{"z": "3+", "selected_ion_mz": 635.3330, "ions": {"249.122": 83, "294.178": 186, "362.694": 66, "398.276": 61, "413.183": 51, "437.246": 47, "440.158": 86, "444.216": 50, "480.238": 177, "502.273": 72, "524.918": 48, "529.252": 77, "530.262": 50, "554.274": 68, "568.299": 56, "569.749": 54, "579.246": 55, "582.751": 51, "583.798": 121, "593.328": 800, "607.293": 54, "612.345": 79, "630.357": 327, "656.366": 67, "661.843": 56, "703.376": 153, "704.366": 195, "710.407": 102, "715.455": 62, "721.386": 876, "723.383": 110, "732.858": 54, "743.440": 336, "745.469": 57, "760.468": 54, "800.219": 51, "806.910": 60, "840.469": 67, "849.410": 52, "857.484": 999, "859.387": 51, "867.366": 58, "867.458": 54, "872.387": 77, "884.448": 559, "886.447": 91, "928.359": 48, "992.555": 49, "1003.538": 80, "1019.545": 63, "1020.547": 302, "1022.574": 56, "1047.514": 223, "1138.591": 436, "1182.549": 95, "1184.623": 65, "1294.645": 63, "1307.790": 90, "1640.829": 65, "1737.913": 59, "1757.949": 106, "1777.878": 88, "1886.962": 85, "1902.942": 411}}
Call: FGIKPSINYYQLADFK
Conf.: high, 99%
PTMs: none
Intensity explained: 58%
Protein: Ribonuclease T2-B (Rnaset2b, C0HKG6)
Residues: 158-173
Neutral mass: 1902.977 Da
Residues the ladder does not order: F1-S6, A13-D14, F15-K16
Fragment annotation: 294.178 -> y(2); 480.238 -> y(4); 593.328 -> y(5); 721.386 -> y(6); 884.448 -> y(7); 1047.514 -> y(8); 630.357 -> b(6); 743.440 -> b(7); 857.484 -> b(8); 1020.547 -> b(9); 703.376 -> y(6)-H2O; 704.366 -> y(6)-NH3; 612.345 -> b(6)-H2O; 583.798 -> b(10)-NH3++; 1294.645 -> b(11)-NH3; 992.555 -> a(9)

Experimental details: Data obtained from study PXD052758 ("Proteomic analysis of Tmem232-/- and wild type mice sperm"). The origin of the sample is Mus musculus. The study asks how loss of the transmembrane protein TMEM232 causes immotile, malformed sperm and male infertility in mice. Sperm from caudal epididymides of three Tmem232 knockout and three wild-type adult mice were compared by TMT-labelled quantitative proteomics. The digesting enzyme was trypsin. These spectra were measured on timsTOF Pro. Peaks come from MaxQuant's processed lists, in which most multiply charged fragments are given as 1+.